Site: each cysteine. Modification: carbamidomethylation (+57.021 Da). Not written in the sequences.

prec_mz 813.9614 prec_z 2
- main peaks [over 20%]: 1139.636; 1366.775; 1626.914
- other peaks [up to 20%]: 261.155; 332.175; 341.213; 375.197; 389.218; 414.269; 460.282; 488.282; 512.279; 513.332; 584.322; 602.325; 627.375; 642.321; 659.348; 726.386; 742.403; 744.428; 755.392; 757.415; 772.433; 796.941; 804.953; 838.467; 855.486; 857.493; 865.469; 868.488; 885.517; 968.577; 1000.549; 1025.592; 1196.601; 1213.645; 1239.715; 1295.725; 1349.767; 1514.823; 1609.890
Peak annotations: 414.269 -> y4, 513.332 -> y5 +V, 627.375 -> y6 +N, 742.403 -> y7 +D, 855.486 -> y8 +L, 968.577 -> y9 +L, 1025.592 -> y10 +G, 1139.636 -> y11 +N, 1295.725 -> y13 +GV, 1366.775 -> y14 +A, 757.415 -> y15++ +F, 261.155 -> b2 +IF, 389.218 -> b4 +AG, 488.282 -> b5 +V, 602.325 -> b6 +N, 659.348 -> b7 +G, 772.433 -> b8 +L, 885.517 -> b9 +L, 1000.549 -> b10 +D, 1213.645 -> b12 +NV, 838.467 -> y8-NH3, 584.322 -> b6-H2O, 642.321 -> b7-NH3, 755.392 -> b8-NH3, 868.488 -> b9-NH3, 1196.601 -> b12-NH3, 804.953 -> prec-H2O++, 1626.914 -> prec
Suggested sequence: IFAGVNGLLDNVPVAK
Match confidence: very high, 99%
Other contenders: n/a
Intensity explained: 85% | Bonds covered: 12 of 15 | Organism: Periconia digitata | Termini: one end was not made by the enzyme

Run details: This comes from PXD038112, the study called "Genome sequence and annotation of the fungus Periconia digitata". Sample species: Periconia digitata. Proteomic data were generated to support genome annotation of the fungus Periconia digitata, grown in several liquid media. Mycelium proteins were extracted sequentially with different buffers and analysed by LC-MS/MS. Recorded for this sample: strain: Y3 (CNCM I-4278); material: mycelium. The proteins underwent trypsin digestion. Analysis was carried out on timsTOF Pro.